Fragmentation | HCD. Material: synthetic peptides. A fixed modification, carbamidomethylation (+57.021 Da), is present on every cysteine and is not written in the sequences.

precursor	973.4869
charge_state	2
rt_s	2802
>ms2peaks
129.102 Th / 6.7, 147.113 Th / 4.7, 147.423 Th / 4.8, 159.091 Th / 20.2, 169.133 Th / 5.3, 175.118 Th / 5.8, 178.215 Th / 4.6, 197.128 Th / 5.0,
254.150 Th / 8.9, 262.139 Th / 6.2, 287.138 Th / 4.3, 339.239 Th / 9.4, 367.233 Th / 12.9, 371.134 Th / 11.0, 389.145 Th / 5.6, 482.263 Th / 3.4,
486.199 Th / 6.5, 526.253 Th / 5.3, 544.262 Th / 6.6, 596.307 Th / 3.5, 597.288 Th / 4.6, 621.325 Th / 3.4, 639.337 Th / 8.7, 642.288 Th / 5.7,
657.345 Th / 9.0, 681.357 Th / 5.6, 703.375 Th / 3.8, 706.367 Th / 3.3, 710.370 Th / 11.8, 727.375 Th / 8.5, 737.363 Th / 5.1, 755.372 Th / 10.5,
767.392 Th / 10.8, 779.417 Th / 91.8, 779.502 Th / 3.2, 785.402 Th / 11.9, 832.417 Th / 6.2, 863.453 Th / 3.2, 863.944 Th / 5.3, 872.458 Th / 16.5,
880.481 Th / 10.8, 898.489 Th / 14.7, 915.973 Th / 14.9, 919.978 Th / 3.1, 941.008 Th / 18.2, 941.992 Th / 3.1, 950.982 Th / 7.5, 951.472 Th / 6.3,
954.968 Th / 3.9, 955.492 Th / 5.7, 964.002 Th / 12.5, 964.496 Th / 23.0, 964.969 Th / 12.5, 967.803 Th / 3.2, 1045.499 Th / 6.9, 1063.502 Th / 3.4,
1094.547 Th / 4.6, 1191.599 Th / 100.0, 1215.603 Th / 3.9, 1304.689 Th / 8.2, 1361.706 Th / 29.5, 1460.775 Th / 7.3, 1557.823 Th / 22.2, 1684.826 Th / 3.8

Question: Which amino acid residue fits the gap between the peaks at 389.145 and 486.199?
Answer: Peak-to-peak difference 97.054; matches proline (P), residue mass 97.053.

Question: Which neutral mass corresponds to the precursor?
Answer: The m/z less the proton mass (1.00728), all multiplied by 2, is 1944.959 Da.

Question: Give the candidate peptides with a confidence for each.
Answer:
  DSWPVGLPYVEIRGDDK (99%)

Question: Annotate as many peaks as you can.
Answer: 129.10 y1-H2O, 147.11 y1, 159.09 Imm-W, 169.13 int PV-CO, 197.13 int PV, 254.15 int PVG, 262.14 y2, 367.23 int PVGL, 371.13 b3-H2O, 389.15 b3, 486.20 b4, 596.31 y10++, 642.29 b6, 681.36 y12++, 703.38 y6, 727.38 a7, 737.36 b7-H2O, 755.37 b7, 779.42 y14++, 785.40 b14++, 832.42 y7, 863.45 y15-H2O++, 863.94 y15-NH3++, 872.46 y15++, 915.97 y16++, 964.97 precursor-NH3++, 1094.55 y9, 1191.60 y10, 1304.69 y11, 1361.71 y12, 1460.78 y13, 1557.82 y14, 1684.83 b15

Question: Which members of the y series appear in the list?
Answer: y1, y2, y6, y7, y9, y10, y11, y12, y13, y14, y15 and y16.

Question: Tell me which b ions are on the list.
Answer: b3, b4, b6, b7, b14 and b15.

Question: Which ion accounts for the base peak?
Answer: The peak at m/z 1191.599 is assigned to y10, which represents the last 10 residues (PYVEIRGDDK), charge 1+.

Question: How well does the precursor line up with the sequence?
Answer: Against the calculated m/z of 973.4863, the error is +0.6 ppm.